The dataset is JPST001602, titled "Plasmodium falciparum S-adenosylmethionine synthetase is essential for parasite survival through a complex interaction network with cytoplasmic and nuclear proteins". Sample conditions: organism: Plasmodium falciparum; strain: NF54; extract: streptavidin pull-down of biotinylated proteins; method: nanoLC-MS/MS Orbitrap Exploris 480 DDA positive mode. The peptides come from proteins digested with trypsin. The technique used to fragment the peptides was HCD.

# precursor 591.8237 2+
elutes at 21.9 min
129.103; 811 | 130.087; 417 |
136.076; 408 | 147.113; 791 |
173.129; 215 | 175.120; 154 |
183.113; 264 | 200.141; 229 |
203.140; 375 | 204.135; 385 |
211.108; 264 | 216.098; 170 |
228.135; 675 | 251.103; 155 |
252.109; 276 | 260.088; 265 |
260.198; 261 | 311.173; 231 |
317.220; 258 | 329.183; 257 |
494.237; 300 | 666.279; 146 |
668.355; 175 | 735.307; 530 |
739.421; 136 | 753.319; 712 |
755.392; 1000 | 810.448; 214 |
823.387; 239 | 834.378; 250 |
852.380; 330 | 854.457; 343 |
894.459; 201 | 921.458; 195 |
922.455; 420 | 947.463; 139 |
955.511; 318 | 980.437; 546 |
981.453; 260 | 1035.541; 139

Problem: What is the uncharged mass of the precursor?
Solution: 1181.633 Da; that is (m/z − 1.00728) times 2.

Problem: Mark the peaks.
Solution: 147.11 (y1 +K); 204.14 (y2 +G); 317.22 (y3 +I); 755.39 (y7); 854.46 (y8 +V); 955.51 (y9 +T); 228.14 (b2 +LN); 329.18 (b3 +T); 129.10 (y1-H2O); 130.09 (y1-NH3); 211.11 (b2-NH3); 311.17 (b3-H2O); 200.14 (a2); 216.10 (int NT); 136.08 (imm Y)

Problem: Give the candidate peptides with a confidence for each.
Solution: LNTVSSTYIGK
Estimated probability: 99%

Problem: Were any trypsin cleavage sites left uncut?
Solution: No, none.

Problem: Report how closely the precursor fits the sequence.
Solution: With a calculated m/z of 591.8219, the error comes to +3.1 ppm.

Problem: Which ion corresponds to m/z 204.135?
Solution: What appears at m/z 204.135 is y2, namely the last 2 residues (GK), charge 1+.